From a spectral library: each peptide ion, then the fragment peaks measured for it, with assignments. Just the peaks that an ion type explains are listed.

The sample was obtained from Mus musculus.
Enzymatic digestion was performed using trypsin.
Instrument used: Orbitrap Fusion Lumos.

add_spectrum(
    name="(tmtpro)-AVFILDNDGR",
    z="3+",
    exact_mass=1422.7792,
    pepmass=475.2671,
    mz_array=[376.252,622.388,689.321,232.140,576.237,120.081,447.325,461.210,305.214,348.257,594.393,735.472,175.119,158.092,802.404,233.165,559.211,215.114,444.184,347.167,201.123,707.477,330.141,230.077,672.295,261.160,229.118],
    intensity_array=[1.000,0.653,0.359,0.346,0.337,0.299,0.296,0.236,0.188,0.184,0.138,0.100,0.096,0.078,0.076,0.050,0.041,0.040,0.040,0.032,0.029,0.028,0.026,0.025,0.025,0.024,0.022],
    ann=["b(1)","b(3)","y(6)","y(2)","y(5)","imm. F","a(2)","y(4)","whole tag","a(1)","a(3)","b(4)","y(1)","y(1)-NH3","y(7)","int. FI-CO","y(5)-NH3","y(2)-NH3","y(4)-NH3","y(3)","int. LD-CO","a(4)","y(3)-NH3","int. DN","y(6)-NH3","int. FI","int. LD"]
)
Reliability: 99%

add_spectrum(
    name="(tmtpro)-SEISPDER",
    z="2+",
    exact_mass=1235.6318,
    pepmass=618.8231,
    mz_array=[304.161,175.119,521.289,634.373,721.405,499.215,305.214,716.357,516.241,287.135,933.485,158.092,392.246,213.087,603.273,286.151,342.130,300.120,493.294,586.247,703.394,402.162,185.092,112.087,606.378,419.187,157.108,693.411,282.108,157.097],
    intensity_array=[1.000,0.368,0.174,0.104,0.098,0.094,0.081,0.077,0.073,0.071,0.064,0.054,0.053,0.050,0.049,0.047,0.047,0.046,0.036,0.033,0.032,0.027,0.024,0.024,0.022,0.019,0.017,0.016,0.016,0.013],
    ann=["y(2)","y(1)","b(2)","b(3)","b(4)","y(4)-NH3","whole tag","y(6)","y(4)","y(2)-NH3","b(6)","y(1)-NH3","b(1)","int. PD","y(5)","y(2)-H2O","int. PDE","int. SPD","a(2)","y(5)-NH3","b(4)-H2O","y(3)-NH3","int. SP","imm. R-NH3","a(3)","y(3)","y(1)-H2O","a(4)","int. SPD-H2O","int. SP-CO"]
)
Reliability: 99%

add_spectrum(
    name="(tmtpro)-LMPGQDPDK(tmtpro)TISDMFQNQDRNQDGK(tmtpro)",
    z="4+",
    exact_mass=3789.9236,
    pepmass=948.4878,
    mz_array=[418.298,549.338,946.496,2845.433,305.214,508.341,390.303,398.166,1784.864,451.319,2633.356,1021.567,3242.596,2007.073,2201.054,1378.691,623.367,511.288,703.409,521.343,865.462,514.236,120.080,610.245,283.140,1158.573],
    intensity_array=[1.000,0.789,0.539,0.494,0.441,0.399,0.339,0.262,0.218,0.195,0.145,0.140,0.094,0.092,0.089,0.086,0.086,0.085,0.077,0.075,0.073,0.068,0.063,0.062,0.051,0.049],
    ann=["b(1)","b(2)","b(6)","y(19)","whole tag","y(2)","a(1)","int. PGQD","y(12)","y(1)","y(17)","y(6)","y(23)","b(13)","y(16)","y(9)","y(3)","y(6)++","b(4)","a(2)","y(5)","int. NQDR","imm. F","int. PGQDPD","int. PGQ","b(8)"]
)
Reliability: 99%

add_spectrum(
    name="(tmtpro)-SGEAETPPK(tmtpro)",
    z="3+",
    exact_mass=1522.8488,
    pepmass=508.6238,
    mz_array=[548.372,451.320,578.310,645.425,649.347,778.390,305.214,550.315,392.247,750.394,449.268,621.352,859.489,858.487,861.426,879.437,851.441,631.337,201.087,364.251],
    intensity_array=[1.000,0.479,0.439,0.334,0.296,0.290,0.204,0.099,0.097,0.088,0.079,0.060,0.049,0.048,0.044,0.040,0.022,0.022,0.020,0.018],
    ann=["y(2)","y(1)","b(3)","y(3)","b(4)","b(5)","whole tag","a(3)","b(1)","a(5)","b(2)","a(4)","y(5)-NH3 iso1","y(5)-NH3","b(6)-H2O","b(6)","a(6)","b(4)-H2O","int. EA","a(1)"]
)
Reliability: 99%

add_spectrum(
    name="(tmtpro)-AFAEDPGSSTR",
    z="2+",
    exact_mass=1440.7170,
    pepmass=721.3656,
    mz_array=[604.304,838.425,175.119,587.278,376.251,305.214,155.081,586.295,242.113,523.318,723.398,348.256,158.092,594.356,992.491,259.140,276.166,329.145,495.325,507.251,346.172],
    intensity_array=[1.000,0.101,0.081,0.076,0.074,0.057,0.053,0.047,0.032,0.031,0.027,0.026,0.024,0.022,0.022,0.020,0.019,0.018,0.016,0.013,0.012],
    ann=["y(6)","b(5)","y(1)","y(6)-NH3","b(1)","whole tag","int. PG","y(6)-H2O","int. PGS","b(2)","b(4)","a(1)","y(1)-NH3","b(3)","b(7)","y(2)-NH3","y(2)","int. PGSS","a(2)","y(5)","y(3)-NH3"]
)
Reliability: 99%

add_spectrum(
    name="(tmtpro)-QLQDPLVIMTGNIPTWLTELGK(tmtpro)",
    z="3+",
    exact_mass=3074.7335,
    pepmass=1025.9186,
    mz_array=[789.442,886.495,999.579,1098.647,508.341,451.320,674.415,433.272,621.425,851.515,1348.777,1211.730,159.091,546.356,183.149,305.214,211.144,964.599,1070.649,750.467,199.107,181.097,971.585,367.177,326.170,385.187,1342.771,310.212,273.119,171.112,244.092,518.362,357.176,404.159],
    intensity_array=[1.000,0.757,0.722,0.632,0.412,0.256,0.245,0.229,0.225,0.224,0.217,0.183,0.137,0.132,0.126,0.123,0.112,0.101,0.096,0.096,0.090,0.082,0.082,0.080,0.070,0.060,0.054,0.052,0.047,0.043,0.042,0.041,0.037,0.037],
    ann=["b(4)","b(5)","b(6)","b(7)","y(2)","y(1)","b(3)","b(1)","y(3)","y(5)","y(9)","b(8)","imm. W","b(2)","int. PL-CO","whole tag","int. PL","y(6)","a(7)","y(4)","int. PT","int. PT-H2O","a(6)","int. PTW-H2O","int. DPL","int. PTW","b(9)","int. PLV","int. TGN","int. LG","int. QD","a(2)","int. LQD","int. MTGN"]
)
Reliability: 99%